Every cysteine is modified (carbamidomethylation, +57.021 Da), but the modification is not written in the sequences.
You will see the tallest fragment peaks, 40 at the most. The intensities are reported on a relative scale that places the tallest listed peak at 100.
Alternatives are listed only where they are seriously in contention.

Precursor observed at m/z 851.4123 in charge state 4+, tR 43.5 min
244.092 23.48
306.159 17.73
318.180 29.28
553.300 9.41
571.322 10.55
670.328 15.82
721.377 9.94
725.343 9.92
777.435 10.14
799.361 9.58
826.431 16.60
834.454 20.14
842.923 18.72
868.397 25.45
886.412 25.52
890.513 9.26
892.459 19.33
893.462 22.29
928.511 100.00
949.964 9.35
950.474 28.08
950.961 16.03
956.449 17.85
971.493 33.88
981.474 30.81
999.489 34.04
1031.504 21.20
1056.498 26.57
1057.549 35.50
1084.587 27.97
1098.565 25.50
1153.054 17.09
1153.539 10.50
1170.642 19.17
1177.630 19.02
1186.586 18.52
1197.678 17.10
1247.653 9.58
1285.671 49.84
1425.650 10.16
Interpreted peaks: y8 971.493, y9 +L 1084.587, y10 +I 1197.678, y14++ 777.435, y16++ +DN[Deamidated] 892.459, y17++ +D 949.964, y18++ +Y 1031.504, y20++ +NE 1153.054, b6 670.328, b7 +E 799.361, b8 +S 886.412, b9 +L 999.489, b10 +V 1098.565, y15-NH3++ 826.431, b8-H2O 868.397, b9-H2O 981.474, int. GEG 244.092
Candidate sequences:
  FAHTNVESLVNEYDDN[Deamidated]GEGIILFRPSHLTN, probability 0.90
Calculated monoisotopic mass: 3401.6164 Da
Precursor error: +1.1 ppm
Share of listed intensity explained: 41%
From protein: Protein disulfide-isomerase A3 (PDIA3, P30101)
Residues: 184-213
Organism: Homo sapiens
Residues the ladder does not order: F1-V6, N11-E12, D15-N16, G17-I20, F23-N30

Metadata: Taxon: Homo sapiens. Sample conditions: run type: fraction series; strain: Hep3B; material: cells; health: hepatocellular carcinoma; method: Q Exactive, data-dependent LC-MS/MS; fraction: fraction 10. Spectra were acquired by HCD fragmentation.